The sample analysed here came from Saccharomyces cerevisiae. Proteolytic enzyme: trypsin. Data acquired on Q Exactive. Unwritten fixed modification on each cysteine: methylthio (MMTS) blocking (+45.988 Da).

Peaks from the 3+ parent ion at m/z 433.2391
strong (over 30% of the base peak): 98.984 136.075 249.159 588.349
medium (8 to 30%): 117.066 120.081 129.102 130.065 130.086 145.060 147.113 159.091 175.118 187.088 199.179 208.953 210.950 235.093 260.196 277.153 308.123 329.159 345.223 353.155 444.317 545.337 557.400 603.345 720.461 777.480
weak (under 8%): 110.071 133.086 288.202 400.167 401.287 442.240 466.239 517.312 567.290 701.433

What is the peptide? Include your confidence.
  TNHITWLSGIR, probability 99%

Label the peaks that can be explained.
159.091: immonium W
175.118: y1
545.337: y5
345.223: y3
353.155: b3
567.290: b5
110.071: immonium H
288.202: y2
466.239: b4

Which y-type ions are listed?
y1, y2, y3 and y5.

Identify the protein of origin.
Maintenance of telomere capping protein 5 (MTC5, Q03897), residues 401 to 411.

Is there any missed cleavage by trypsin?
Missed sites: 0.